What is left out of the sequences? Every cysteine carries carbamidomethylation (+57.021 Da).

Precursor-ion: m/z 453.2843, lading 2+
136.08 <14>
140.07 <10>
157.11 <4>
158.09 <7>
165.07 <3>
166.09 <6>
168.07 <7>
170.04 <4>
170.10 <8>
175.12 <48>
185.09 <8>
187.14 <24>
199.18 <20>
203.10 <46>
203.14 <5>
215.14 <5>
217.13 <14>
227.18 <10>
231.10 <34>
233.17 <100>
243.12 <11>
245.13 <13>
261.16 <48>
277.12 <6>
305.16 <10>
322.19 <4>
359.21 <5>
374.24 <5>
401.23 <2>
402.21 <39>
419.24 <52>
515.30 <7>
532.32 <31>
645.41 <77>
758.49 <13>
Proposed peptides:
- FLLLPFR (prob. 0.99)
Elemental formula: C47H72N10O8
Theoretical neutral mass: 904.5535 Da
Mass error: +0.6 ppm
Explained intensity: 72%
Source protein: N-acylglucosamine 2-epimerase (RENBP, F7B0V7)
Order not shown by the fragments: none
Assigned peaks:
* 233.17 = a2
* 645.41 = y5
* 419.24 = y3
* 261.16 = b2
* 175.12 = y1
* 402.21 = y3-NH3
* 532.32 = y4
* 199.18 = internal LL-CO
* 217.13 = internal PF-CO
* 245.13 = internal PF
* 758.49 = y6
* 305.16 = y2-NH3
* 227.18 = internal LL
* 158.09 = y1-NH3
* 515.30 = y4-NH3
* 374.24 = b3
* 157.11 = y1-H2O
* 322.19 = y2
* 401.23 = y3-H2O

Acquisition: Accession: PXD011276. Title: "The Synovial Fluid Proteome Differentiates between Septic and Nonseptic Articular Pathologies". Taxonomy: Equus caballus. Recorded for this sample: material: synovial fluid; health: healthy; collection: post mortem, abattoir; extract: ProteoMiner low-abundance protein enrichment, on-bead tryptic digest. Digestion protease: trypsin. Instrument | Q Exactive.